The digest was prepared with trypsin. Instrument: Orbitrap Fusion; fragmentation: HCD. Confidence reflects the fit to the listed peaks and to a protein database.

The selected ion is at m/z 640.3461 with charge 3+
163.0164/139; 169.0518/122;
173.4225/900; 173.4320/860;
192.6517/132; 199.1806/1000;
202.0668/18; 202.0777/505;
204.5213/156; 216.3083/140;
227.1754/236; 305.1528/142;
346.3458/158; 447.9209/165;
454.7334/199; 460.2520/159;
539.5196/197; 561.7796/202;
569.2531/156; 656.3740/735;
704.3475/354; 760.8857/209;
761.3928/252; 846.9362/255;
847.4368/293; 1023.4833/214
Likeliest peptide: LITAIGEVVN(deam)HDPVIGDR
Confidence: 0.90
Molecular formula: C84H139N23O28
Theoretical neutral mass: 1918.0160 Da
Cleavages seen: 8 of 17
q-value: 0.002
From protein: Alpha-1,4 glucan phosphorylase (pygma, B5DG55)
Protein positions: 623-640
Organism: Salmo salar
Observed mass: 1918.016 Da
Order not shown by the fragments: T3-A4, G6-V8, H11-D12, P13-V14, I15-R18
Annotated peaks: [(199.1806, "a2"), (227.1754, "b2"), (454.7334, "y8++"), (460.2520, "y4"), (561.7796, "y10++"), (656.3740, "y6"), (704.3475, "y13++"), (760.8857, "y14++"), (761.3928, "y14++ iso1"), (846.9362, "y16++"), (847.4368, "y16++ iso1"), (1023.4833, "y9")]